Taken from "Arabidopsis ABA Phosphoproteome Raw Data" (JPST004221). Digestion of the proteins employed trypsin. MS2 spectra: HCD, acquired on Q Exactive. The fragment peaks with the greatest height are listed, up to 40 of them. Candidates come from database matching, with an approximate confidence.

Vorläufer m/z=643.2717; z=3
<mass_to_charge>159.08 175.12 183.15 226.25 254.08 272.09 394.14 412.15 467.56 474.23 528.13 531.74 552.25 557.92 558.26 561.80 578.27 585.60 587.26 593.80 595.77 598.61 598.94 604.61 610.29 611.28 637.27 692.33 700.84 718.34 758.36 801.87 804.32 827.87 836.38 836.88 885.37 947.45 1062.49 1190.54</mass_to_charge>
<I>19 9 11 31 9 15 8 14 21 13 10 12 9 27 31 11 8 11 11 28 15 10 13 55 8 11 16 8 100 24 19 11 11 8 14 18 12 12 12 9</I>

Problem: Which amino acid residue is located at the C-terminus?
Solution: Arginine, R.

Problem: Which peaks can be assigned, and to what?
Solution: 175.12 [y1 +R], 947.45 [y8], 474.23 [y8^2], 1062.49 [y9 +D], 531.74 [y9^2], 1190.54 [y10 +Q], 595.77 [y10^2], 700.84 [y12^2 +PI], 758.36 [y13^2 +D], 801.87 [y14^2 +S], 885.37 [y15^2 +S[Phospho]], 159.08 [b2 +GT], 528.13 [b5 +S[Phospho]SD], 587.26 [y10-17^2], 692.33 [y12-17^2], 836.38 [y15-98^2], 637.27 [p-18^3], 836.88 [y15-98^2 M+1]

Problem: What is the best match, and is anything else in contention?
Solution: GTS[Phospho]SDPIQDGSDEQQKR
Estimated confidence: strong, 90%
Alternatives: GTSS[Phospho]DPIQDGSDEQQKR (very weak, 5%)
The doubt is over which residue is modified.

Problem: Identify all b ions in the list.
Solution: b2 and b5.

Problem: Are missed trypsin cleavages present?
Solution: Cleavage did not occur after K16; the total is 1.